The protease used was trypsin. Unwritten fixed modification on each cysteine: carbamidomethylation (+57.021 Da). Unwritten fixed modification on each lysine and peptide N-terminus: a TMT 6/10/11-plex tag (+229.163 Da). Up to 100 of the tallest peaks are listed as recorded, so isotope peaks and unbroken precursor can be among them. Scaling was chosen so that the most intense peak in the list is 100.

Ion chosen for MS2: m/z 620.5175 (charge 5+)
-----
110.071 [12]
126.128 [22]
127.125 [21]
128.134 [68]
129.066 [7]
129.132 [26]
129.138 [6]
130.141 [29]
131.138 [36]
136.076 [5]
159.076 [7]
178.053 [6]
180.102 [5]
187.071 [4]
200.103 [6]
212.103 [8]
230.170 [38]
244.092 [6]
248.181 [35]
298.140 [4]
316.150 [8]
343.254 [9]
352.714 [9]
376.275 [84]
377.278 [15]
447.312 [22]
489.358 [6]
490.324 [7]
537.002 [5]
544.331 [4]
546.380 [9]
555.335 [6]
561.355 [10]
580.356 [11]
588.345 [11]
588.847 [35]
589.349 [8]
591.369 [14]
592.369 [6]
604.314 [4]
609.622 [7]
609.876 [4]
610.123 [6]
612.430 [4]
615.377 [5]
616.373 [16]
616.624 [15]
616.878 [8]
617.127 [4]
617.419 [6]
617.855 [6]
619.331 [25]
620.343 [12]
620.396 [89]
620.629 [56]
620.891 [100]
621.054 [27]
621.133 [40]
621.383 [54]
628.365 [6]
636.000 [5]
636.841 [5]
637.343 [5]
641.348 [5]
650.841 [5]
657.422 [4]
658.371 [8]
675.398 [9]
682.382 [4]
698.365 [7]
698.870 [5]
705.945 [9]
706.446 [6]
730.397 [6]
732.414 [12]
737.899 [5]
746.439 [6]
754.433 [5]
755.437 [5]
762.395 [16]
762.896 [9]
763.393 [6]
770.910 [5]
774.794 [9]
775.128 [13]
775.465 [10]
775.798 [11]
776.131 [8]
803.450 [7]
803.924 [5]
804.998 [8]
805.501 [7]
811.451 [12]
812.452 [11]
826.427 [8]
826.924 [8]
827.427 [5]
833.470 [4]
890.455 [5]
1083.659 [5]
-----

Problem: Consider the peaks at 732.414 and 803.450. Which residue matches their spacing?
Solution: The match is alanine (A): gap 71.036, residue mass 71.037.

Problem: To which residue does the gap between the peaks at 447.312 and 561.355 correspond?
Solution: Between the peaks lies a gap of 114.043, matching asparagine (N), for which the residue mass is 114.043.

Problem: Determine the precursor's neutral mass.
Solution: It is 3097.551 Da, since (m/z − 1.00728) × 5 gives that value.

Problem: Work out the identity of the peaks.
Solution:
y1	376.275
y2	447.312
y3	561.355
y4	675.398
y5	746.439
y6	833.470
b1	343.254
b4	732.414
b5	803.450
b10++	698.365
b11++	762.395
b12++	826.427
b13++	890.455
y3-NH3	544.331
y4-NH3	658.371
b3-CH4SO	555.335
int. AGA	200.103
int. GAD	244.092
immonium H	110.071
tag ion	230.170
reporter ion	126.128
reporter ion	127.125
reporter ion	128.134
reporter ion	129.132
reporter ion	129.138
reporter ion	130.141
reporter ion	131.138
y1 isotope	377.278
b10++ isotope	698.870
b11++ isotope	762.896
b11++ 2nd isotope	763.393
b12++ isotope	826.924
b12++ 2nd isotope	827.427

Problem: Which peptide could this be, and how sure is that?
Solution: LM[Oxidation]EIAQQQHAQQQTAGADASANNAK, 0.99

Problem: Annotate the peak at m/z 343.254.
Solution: Ion b1 is the peak at m/z 343.254: the first residue (L), charge 1+.